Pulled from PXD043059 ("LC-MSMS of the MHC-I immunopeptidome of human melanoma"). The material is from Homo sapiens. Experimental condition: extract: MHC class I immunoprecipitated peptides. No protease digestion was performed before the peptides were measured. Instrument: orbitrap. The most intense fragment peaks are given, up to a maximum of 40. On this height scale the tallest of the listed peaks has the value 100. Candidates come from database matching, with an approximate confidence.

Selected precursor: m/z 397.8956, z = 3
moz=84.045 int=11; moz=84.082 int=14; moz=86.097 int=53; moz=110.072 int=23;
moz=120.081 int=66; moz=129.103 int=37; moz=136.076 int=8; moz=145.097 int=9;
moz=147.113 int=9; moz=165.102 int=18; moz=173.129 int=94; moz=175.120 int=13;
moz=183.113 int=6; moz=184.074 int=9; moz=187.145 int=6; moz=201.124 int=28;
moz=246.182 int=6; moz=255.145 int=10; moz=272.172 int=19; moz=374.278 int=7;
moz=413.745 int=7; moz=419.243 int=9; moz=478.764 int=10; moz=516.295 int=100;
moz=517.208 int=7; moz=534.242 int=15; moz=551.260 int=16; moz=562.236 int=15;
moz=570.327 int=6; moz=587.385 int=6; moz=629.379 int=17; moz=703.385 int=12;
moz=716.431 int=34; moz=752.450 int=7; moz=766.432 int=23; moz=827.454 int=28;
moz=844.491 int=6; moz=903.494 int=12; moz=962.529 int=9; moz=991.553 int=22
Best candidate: TVFQENVKVK
How sure: 0.99
Other candidates: none in contention
Modifications: none; Theoretical neutral mass: 1190.6659 Da; Cleavages seen: 7 of 9; Species: Homo sapiens; Precursor neutral mass: 1190.665 Da; Residues whose order the peaks leave open: T1-V2, N6-V7
Ion assignments: imm E-H2O 84.045; imm K-NH3 84.082; imm F 120.081; y1-H2O 129.103; y1 147.113; a2 173.129; b2-H2O 183.113; b2 201.124; y2 246.182; y3 374.278; y7-H2O^2 413.745; y5 587.385; y6 716.431; y7 844.491; y8 991.553